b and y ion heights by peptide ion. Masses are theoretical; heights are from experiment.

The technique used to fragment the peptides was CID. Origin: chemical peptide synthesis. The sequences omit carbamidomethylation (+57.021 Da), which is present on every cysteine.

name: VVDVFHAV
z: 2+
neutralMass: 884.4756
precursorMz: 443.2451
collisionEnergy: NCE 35
mz_array: [189.123, 199.144, 314.171, 326.182, 344.177, 384.706, 393.711, 413.239, 473.251, 572.319, 687.346, 697.367, 768.404, 786.414]
intensity_array: [1, 29, 8, 6, 1, 5, 10, 8, 15, 8, 100, 2, 1, 3]
ion: ["y2", "b2", "b3", "y3", "y6++", "b7++", "y7++", "b4", "y4", "y5", "y6", "b6", "b7", "y7"]

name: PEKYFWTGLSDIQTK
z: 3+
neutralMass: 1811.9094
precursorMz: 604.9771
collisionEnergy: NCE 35
mz_array: [227.103, 248.160, 346.185, 355.198, 376.219, 402.727, 426.208, 431.237, 476.732, 481.761, 489.303, 505.243, 518.261, 561.785, 574.801, 648.335, 662.814, 665.329, 691.362, 719.356, 783.385, 793.914, 804.446, 833.909, 851.409, 858.436, 861.468, 952.456, 962.515, 1009.478, 1122.562, 1148.595]
intensity_array: [5, 5, 1, 5, 4, 5, 17, 2, 31, 10, 27, 10, 4, 32, 5, 2, 26, 6, 100, 2, 5, 18, 23, 33, 15, 10, 72, 7, 21, 5, 1, 1]
ion: ["b2", "y2", "y6++", "b3", "y3", "y7++", "b6++", "y8++", "b7++", "y9++", "y4", "b8++", "b4", "b9++", "y10++", "y11++", "b11++", "b5", "y6", "b12++", "b13++", "y13++", "y7", "b14++", "b6", "y14++", "y8", "b7", "y9", "b8", "b9", "y10"]

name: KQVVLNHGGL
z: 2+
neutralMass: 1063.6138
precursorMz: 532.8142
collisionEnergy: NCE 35
mz_array: [246.145, 249.127, 257.161, 305.669, 341.716, 355.203, 356.229, 383.204, 404.737, 410.245, 438.756, 455.298, 467.267, 468.767, 497.247, 568.382, 610.331, 682.425, 709.399, 808.468, 819.484, 876.505, 936.526]
intensity_array: [7, 5, 9, 2, 3, 8, 27, 34, 3, 45, 58, 35, 65, 14, 54, 30, 68, 20, 81, 100, 28, 1, 80]
ion: ["y3", "y5++", "b2", "y6++", "b6++", "y7++", "b3", "y4", "y8++", "b7++", "b8++", "b4", "b9++", "y9++", "y5", "b5", "y6", "b6", "y7", "y8", "b7", "b8", "y9"]

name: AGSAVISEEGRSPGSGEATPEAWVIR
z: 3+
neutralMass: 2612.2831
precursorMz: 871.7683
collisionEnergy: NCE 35
mz_array: [288.203, 386.203, 387.271, 435.745, 486.269, 499.287, 521.788, 529.267, 572.783, 573.351, 586.320, 614.820, 621.310, 644.388, 649.820, 658.336, 686.846, 693.336, 715.362, 721.847, 735.373, 773.430, 778.889, 786.368, 821.887, 844.405, 856.939, 885.450, 901.426, 920.937, 949.971, 971.531, 985.458, 1014.493, 1020.977, 1042.568, 1057.527, 1114.551, 1144.559, 1163.551, 1171.611, 1199.604, 1220.093, 1228.632, 1241.612, 1271.630, 1298.634, 1315.664, 1372.686, 1385.666, 1442.687, 1469.738, 1571.730, 1642.767, 1743.814]
intensity_array: [3, 11, 13, 22, 7, 20, 1, 5, 5, 18, 10, 4, 7, 55, 7, 2, 6, 17, 9, 12, 71, 12, 34, 58, 81, 23, 31, 36, 8, 5, 38, 59, 7, 37, 8, 46, 100, 93, 68, 20, 12, 2, 9, 18, 1, 1, 5, 4, 2, 5, 2, 3, 2, 2, 4]
ion: ["y2", "b5", "y3", "y7++", "y8++", "b6", "y9++", "b11++", "b12++", "y4", "b7", "y11++", "b13++", "y5", "b14++", "y12++", "y13++", "b15++", "b8", "b16++", "y14++", "y6", "y15++", "b17++", "b18++", "b9", "y16++", "y17++", "b10", "b20++", "y18++", "y8", "b21++", "y19++", "b22++", "y9", "b11", "y21++", "b12", "b24++", "y10", "y23++", "b25++", "y11", "b13", "y25++", "b14", "y12", "y13", "b15", "b16", "y14", "b17", "b18", "b19"]

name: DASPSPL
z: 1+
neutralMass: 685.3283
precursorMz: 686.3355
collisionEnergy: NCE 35
mz_array: [229.155, 274.103, 316.187, 371.156, 413.239, 458.188, 500.271, 555.241, 571.309]
intensity_array: [32, 4, 3, 2, 100, 33, 21, 4, 2]
ion: ["y2", "b3", "y3", "b4", "y4", "b5", "y5", "b6", "y6"]

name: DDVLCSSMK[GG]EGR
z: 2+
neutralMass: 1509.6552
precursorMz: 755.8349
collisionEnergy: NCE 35
mz_array: [231.061, 232.140, 330.130, 361.183, 443.214, 534.732, 591.274, 603.321, 640.808, 668.779, 690.276, 698.321, 734.361, 777.308, 821.393, 908.425, 1068.456, 1150.487, 1181.540, 1279.529, 1280.609, 1336.551]
intensity_array: [2, 8, 39, 22, 20, 19, 71, 59, 45, 3, 14, 33, 34, 3, 44, 99, 100, 15, 27, 13, 4, 3]
ion: ["b2", "y2", "b3", "y3", "b4", "y8++", "y9++", "y4", "y10++", "b11++", "b6", "y11++", "y5", "b7", "y6", "y7", "y8", "b9", "y9", "b10", "y10", "b11"]